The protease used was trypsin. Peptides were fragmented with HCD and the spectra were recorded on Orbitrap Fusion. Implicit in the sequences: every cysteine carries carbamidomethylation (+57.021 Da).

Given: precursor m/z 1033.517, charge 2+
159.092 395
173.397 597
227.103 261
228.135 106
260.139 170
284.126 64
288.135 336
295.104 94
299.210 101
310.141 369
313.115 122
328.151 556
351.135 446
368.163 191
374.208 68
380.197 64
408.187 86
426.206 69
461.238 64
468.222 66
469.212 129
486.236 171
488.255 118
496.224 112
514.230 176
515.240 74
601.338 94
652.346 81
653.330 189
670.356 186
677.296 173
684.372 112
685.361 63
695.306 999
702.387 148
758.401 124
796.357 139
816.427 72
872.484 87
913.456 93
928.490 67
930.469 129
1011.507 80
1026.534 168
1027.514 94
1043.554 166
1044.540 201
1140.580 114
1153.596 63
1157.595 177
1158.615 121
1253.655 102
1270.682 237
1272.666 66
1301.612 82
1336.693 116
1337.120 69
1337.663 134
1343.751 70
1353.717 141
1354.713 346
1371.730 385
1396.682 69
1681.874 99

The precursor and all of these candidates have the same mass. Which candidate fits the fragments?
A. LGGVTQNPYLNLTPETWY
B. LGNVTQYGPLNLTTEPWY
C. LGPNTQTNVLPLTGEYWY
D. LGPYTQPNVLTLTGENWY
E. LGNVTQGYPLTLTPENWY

Select A (LGGVTQNPYLNLTPETWY).

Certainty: very strong, 99%
Matched peaks: 368.163 y2 +WY | 469.212 y3 +T | 695.306 y5 +PE | 796.357 y6 +T | 1396.682 y11 | 228.135 b3 +LGG | 670.356 b7 | 930.469 b9 +PY | 1043.554 b10 +L | 1157.595 b11 +N | 1270.682 b12 +L | 1371.730 b13 +T | 677.296 y5-H2O | 652.346 b7-H2O | 653.330 b7-NH3 | 1026.534 b10-NH3 | 1140.580 b11-NH3 | 1253.655 b12-NH3 | 1353.717 b13-H2O | 1354.713 b13-NH3 | 227.103 int PE | 260.139 int TW-CO | 288.135 int TW | 310.141 int TPE-H2O | 328.151 int TPE | 374.208 int PYL | 488.255 int NPYL | 514.230 int PETW | 601.338 int PYLNL | 702.387 int PYLNLT | 159.092 imm(W)